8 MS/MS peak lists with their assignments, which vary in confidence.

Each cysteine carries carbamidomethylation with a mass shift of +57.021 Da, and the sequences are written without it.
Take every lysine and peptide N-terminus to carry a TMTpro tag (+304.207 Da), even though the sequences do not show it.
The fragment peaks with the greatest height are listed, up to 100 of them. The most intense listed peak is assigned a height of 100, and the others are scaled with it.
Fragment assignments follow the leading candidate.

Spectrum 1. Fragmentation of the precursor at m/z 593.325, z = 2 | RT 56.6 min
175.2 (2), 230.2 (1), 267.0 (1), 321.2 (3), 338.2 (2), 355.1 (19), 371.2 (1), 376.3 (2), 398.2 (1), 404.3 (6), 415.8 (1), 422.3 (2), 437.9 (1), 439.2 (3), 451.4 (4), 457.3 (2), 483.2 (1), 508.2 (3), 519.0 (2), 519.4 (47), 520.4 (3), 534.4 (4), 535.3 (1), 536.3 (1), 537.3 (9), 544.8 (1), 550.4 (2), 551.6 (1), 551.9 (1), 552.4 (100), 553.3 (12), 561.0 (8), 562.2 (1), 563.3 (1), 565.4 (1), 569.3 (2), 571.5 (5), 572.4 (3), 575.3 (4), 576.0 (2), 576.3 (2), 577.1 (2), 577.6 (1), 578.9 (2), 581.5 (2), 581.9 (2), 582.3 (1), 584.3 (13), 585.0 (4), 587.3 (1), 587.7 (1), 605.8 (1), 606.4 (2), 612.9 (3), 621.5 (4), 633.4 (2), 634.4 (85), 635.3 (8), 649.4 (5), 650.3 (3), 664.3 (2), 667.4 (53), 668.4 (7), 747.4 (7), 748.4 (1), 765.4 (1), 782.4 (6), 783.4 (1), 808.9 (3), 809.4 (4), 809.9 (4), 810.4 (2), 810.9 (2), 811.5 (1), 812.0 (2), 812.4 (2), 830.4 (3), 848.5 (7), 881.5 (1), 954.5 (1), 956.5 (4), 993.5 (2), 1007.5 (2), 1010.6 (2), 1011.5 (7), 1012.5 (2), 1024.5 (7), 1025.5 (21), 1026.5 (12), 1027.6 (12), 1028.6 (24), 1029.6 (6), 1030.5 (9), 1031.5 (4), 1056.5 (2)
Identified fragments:
439.2,y3 +TYR
552.4,y4 +L
667.4,y5 +N(deam)
782.4,y6 +D
404.3,b1 +V
519.4,b2 +D
634.4,b3 +N(deam)
747.4,b4 +L
848.5,b5 +T
1011.5,b6 +Y
321.2,y2-NH3
649.4,y5-H2O
830.4,b5-H2O
993.5,b6-H2O
606.4,a3
584.3,p-H2O^2
520.4,b2+i
553.3,y4+i
635.3,b3+i
668.4,y5+i
748.4,b4+i
783.4,y6+i
1012.5,b6+i
Match: VDN(deam)LTYR - very high

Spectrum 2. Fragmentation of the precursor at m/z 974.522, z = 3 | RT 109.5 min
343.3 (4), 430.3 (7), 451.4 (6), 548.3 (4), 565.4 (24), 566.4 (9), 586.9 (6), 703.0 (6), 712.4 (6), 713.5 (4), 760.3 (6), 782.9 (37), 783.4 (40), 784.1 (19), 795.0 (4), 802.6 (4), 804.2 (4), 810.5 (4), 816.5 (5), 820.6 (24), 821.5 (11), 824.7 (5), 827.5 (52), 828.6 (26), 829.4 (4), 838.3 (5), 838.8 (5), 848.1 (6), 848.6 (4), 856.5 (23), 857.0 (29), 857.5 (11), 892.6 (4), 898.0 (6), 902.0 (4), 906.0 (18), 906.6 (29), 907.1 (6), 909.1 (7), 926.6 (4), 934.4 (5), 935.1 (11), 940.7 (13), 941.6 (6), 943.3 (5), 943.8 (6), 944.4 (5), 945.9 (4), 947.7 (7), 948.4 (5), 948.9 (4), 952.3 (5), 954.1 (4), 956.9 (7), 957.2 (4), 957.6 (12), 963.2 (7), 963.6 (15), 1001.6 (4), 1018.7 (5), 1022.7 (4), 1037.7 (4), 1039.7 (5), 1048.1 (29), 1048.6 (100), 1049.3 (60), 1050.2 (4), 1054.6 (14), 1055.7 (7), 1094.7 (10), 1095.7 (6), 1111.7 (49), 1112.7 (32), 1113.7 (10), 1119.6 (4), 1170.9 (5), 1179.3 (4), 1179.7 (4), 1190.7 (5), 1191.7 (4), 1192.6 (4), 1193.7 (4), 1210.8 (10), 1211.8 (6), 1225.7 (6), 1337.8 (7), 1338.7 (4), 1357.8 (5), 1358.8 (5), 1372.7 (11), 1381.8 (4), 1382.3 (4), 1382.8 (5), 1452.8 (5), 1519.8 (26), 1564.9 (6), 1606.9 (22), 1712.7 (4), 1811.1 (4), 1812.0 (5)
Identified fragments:
451.4,y1 +K
565.4,y2 +N
712.4,y3 +F
827.5,y4 +N(deam)
940.7,y5 +L
1054.6,y6 +N
1111.7,y7 +G
1210.8,y8 +V
1357.8,y9 +F
902.0,y13^2
820.6,b5
1018.7,b7 +PT
1119.6,b8 +T
1190.7,b9 +A
1337.8,b10 +F
1564.9,b12 +NL
782.9,b12^2
856.5,b13^2 +F
1811.1,b14 +V
906.0,b14^2
1048.1,b17^2 +GNL
1179.3,b19^2 +N(deam)F
810.5,y4-NH3
1037.7,y6-NH3
1094.7,y7-NH3
1193.7,y8-NH3
802.6,b5-H2O
566.4,y2+i
821.5,b5+i
828.6,y4+i
941.6,y5+i
1055.7,y6+i
1095.7,y7-NH3+i
1112.7,y7+i
1191.7,b9+i
1211.8,y8+i
1338.7,b10+i
1358.8,y9+i
1812.0,b14+i
Match: VEGTEPTTAFNLFVGNLN(deam)FNK - high; or VEGTEPTTAFNLFVGNLNFN(deam)K - very low
Too few site-determining ions to place the modification firmly.

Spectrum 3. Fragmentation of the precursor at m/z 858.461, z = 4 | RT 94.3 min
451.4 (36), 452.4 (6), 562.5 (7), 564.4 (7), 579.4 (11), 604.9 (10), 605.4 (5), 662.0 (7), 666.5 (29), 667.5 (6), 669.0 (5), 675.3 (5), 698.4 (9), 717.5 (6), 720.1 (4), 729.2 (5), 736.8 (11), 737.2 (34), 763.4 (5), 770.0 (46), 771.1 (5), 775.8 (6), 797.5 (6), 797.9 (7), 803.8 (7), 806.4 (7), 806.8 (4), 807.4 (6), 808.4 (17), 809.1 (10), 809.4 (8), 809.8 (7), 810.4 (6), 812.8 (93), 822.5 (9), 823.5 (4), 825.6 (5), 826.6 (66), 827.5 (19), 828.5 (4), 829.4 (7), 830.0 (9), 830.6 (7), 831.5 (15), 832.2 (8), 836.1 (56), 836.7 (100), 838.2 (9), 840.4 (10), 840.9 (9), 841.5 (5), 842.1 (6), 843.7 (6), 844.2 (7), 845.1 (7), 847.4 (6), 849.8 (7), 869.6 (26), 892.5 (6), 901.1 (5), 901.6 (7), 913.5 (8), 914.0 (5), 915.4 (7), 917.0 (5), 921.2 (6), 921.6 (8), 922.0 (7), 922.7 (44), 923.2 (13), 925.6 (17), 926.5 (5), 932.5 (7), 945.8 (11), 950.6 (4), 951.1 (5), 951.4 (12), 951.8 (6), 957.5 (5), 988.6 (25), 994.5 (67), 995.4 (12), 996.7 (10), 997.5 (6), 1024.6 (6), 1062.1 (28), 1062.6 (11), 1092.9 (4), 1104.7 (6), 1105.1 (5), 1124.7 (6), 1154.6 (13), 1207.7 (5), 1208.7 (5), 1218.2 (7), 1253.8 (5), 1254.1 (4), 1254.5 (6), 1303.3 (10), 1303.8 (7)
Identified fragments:
451.4,y1 +K
579.4,y2 +Q
666.5,y3 +S
826.6,y4 +C
925.6,y5 +V
996.7,y6 +A
1124.7,y7 +Q
1208.7,b5
604.9,b5^2
737.2,b14^3
770.0,b15^3 +V
812.8,b16^3 +Q
1303.3,b18^2 +AV
922.7,b19^3 +C
808.4,y4-H2O
869.6,a2 or b18^3
994.5,b3 or b21^3
452.4,y1+i
667.5,y3+i
827.5,y4+i
926.5,y5+i
997.5,y6+i
Match: CKPVN(deam)TFVHESLADVQAVCSQK - moderate

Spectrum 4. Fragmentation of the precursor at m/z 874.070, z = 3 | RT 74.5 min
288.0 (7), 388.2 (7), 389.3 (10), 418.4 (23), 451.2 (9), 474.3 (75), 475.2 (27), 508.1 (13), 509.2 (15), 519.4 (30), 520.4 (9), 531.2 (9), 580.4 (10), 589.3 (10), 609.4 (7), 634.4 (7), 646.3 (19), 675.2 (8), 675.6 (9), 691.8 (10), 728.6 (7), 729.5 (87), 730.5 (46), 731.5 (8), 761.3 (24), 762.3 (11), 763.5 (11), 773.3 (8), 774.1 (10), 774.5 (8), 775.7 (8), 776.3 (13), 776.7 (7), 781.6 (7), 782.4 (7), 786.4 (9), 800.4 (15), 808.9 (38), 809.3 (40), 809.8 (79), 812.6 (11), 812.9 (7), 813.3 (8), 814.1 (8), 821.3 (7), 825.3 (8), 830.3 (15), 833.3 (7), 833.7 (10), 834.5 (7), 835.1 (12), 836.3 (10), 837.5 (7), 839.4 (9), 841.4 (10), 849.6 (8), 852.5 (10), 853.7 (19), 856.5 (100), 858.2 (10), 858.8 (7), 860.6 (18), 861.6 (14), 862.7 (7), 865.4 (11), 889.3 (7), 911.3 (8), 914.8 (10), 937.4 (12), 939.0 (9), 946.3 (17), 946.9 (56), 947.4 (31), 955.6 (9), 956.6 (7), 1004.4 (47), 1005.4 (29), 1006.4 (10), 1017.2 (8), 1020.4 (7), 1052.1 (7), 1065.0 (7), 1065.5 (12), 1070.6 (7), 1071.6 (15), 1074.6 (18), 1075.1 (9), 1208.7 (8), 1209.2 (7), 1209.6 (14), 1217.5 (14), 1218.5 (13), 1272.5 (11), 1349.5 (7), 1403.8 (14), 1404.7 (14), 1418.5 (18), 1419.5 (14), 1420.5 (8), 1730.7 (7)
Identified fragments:
474.3,y4
589.3,y5 +D
646.3,y6 +G
761.3,y7 +D
1004.4,y9 +DQ
1217.5,y11 +NV
609.4,y11^2
675.2,y12^2 +M
776.3,y14^2 +N(deam)S
833.7,y15^2 +D
946.3,y17^2 +PE
418.4,b1 +L
519.4,b2 +T
729.5,b4 +PL
955.6,b6 +PE
1070.6,b7 +D
1403.8,b10 +N(deam)SM
809.3,b12^2 +NV
1065.0,b17-H2O^2
475.2,y4+i
520.4,b2+i
730.5,b4+i
762.3,y7+i
1005.4,y9+i
1218.5,y11+i
1404.7,b10+i
Match: LTPLPEDN(deam)SMNVDQDGDPSDR - moderate; or LTPLPEDNSMN(deam)VDQDGDPSDR - very low
Too few site-determining ions to place the modification firmly.

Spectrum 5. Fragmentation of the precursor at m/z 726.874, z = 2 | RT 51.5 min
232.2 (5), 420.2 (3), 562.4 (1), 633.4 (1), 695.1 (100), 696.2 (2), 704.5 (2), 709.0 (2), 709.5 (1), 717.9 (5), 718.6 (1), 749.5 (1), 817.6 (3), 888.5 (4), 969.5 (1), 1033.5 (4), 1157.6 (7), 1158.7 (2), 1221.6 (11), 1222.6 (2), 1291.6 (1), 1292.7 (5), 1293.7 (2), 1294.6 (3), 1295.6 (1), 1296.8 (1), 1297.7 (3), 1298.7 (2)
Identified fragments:
232.2,y2 +GR
1033.5,y11
420.2,b1 +D
562.4,b3 +AA
633.4,b4 +A
704.5,b5 +A
817.6,b6 +L
888.5,b7 +A
1221.6,b10 +AM(ox)N(deam)
717.9,p-H2O^2
1222.6,b10+i
Match: DAAAALAAM(ox)N(deam)GR - very high

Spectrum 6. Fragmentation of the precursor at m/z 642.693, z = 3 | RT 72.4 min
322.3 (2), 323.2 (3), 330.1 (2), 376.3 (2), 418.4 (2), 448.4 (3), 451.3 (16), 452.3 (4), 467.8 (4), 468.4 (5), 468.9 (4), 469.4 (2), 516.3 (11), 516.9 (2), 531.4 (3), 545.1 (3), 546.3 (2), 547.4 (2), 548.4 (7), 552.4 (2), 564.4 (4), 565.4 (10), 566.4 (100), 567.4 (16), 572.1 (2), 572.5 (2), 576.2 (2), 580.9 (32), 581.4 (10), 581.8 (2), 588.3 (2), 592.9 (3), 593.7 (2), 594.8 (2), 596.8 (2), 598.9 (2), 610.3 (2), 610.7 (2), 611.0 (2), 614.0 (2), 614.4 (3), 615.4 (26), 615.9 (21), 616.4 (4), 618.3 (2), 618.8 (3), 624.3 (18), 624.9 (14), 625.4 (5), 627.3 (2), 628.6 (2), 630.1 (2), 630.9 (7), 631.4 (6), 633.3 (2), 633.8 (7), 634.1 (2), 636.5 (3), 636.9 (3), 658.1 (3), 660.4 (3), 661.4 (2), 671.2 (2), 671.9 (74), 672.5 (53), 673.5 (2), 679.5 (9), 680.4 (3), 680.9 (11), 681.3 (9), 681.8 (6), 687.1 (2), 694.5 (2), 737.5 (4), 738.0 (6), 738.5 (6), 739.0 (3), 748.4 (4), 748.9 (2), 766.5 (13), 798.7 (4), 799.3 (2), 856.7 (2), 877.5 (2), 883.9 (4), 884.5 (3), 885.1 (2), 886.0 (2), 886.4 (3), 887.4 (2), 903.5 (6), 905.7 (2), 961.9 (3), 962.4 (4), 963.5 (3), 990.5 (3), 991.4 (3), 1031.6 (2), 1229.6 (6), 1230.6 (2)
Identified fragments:
451.3,y1 +K
566.4,y2 +N(deam)
679.5,y3 +L
766.5,y4 +S
448.4,y5^2 +E
531.4,b2 +II
660.4,b3 +E
903.5,b5 +DQ
1031.6,b6 +Q
516.3,b6^2
580.9,b7^2 +E
624.3,b8^2 +S
680.9,b9^2 +L
548.4,y2-H2O
1229.6,b8-H2O
615.4,b8-H2O^2
671.9,b9-H2O^2
567.4,y2+i
680.4,y3+i
Match: IIEDQQESLN(deam)K - very high

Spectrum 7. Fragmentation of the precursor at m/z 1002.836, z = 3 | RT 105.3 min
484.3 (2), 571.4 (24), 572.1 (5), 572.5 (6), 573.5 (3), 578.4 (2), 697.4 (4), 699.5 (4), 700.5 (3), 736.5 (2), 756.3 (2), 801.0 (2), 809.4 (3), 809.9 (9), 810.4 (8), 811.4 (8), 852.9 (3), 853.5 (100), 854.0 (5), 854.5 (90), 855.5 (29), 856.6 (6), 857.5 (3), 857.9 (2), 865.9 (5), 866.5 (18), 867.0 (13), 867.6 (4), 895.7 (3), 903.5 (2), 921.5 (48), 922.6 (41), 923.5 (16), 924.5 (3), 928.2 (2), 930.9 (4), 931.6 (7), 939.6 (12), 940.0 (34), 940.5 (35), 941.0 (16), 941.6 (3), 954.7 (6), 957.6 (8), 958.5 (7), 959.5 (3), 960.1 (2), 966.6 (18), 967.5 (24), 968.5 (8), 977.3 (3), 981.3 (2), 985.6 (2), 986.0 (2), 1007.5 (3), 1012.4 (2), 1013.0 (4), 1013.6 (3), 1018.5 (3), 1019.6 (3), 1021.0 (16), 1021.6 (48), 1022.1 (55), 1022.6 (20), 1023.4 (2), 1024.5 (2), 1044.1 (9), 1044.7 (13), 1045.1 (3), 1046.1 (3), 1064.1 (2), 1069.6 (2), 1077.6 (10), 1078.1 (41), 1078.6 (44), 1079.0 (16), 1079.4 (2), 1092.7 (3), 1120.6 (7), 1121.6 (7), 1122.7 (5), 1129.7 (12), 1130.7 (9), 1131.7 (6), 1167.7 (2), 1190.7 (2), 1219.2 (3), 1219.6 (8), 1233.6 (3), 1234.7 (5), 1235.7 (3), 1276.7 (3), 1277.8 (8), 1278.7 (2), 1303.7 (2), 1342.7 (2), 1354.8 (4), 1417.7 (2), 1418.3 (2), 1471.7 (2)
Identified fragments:
571.4,y5
699.5,y6 +Q
853.5,y8 +PG
966.6,y9 +L
1129.7,y10 +Y
1276.7,y11 +F
578.4,b2 +CL
921.5,b6
1018.5,b7 +P
809.4,b12^2
939.6,b14^2 +LF
1021.0,b15^2 +Y
1077.6,b16^2 +L
903.5,b6-H2O
1130.7,y10+i
Match: CLGN(deam)GNPPPEEFLFYLPGQPEGIR - low; or CLGNGN(deam)PPPEEFLFYLPGQPEGIR - very low
Too few site-determining ions to place the modification firmly.

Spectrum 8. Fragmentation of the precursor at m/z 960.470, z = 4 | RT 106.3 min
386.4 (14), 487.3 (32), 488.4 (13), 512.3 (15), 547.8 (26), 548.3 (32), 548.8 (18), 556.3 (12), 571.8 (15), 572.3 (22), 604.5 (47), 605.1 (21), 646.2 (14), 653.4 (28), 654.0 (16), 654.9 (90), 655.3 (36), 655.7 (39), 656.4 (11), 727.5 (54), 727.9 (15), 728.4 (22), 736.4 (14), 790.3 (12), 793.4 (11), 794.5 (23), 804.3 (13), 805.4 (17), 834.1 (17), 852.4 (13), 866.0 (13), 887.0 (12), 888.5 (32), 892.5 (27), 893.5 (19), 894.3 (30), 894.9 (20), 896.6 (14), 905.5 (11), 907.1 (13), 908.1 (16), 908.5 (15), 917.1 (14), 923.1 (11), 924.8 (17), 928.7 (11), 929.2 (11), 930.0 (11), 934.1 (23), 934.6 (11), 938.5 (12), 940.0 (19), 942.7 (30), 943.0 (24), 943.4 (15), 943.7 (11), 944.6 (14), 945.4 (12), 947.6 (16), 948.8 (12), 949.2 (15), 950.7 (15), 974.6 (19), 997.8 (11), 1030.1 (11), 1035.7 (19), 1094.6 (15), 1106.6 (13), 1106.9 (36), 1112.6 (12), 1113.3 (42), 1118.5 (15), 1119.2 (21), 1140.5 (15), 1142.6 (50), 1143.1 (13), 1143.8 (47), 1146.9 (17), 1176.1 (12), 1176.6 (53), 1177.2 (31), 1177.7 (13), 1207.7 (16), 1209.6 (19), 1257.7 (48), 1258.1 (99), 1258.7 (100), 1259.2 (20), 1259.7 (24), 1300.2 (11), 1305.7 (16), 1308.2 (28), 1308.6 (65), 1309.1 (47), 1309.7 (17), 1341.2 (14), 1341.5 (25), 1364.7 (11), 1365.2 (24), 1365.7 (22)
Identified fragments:
386.4,y3 +PNR
487.3,y4 +T
974.6,y8
1142.6,y10 +PA
1305.7,y11 +Y
736.4,b4
793.4,b5 +G
892.5,b6 +V
1094.6,b8 +MA
1207.7,b9 +L
1308.6,b10 +T
1257.7,b21-H2O^2
488.4,y4+i
893.5,b6+i
Match: NADMGVMALTYDP(ox)TTALQNGFYPAPYNITPNR as its M+2 isotope - moderate; or NADMGVMALTYDPTTALQNGFYP(ox)APYNITPNR as its M+2 isotope - very low
Too few site-determining ions to place the modification firmly.

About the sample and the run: organism=Homo sapiens. The study examines changes in RNA-binding proteins in malignant pleural mesothelioma using orthogonal organic phase separation (OOPS). Interfaces (RNA-bound proteins) and inputs (total proteome) of three patient-derived mesothelioma cell lines and healthy primary control cells grown under standard conditions were TMT-multiplexed and analysed, with each deposited result covering all cell lines. Sample details: material: cultured cells; extract: OOPS interface (RNA-bound proteins); mixed conditions: mesothelioma patient-derived cell lines 7T, 8T, 13T and healthy primary control cells. Digestion of the proteins employed trypsin. Instrument: Orbitrap Fusion Lumos; fragmentation: CID. Fragments were measured at unit resolution, so match them within 0.5 m/z.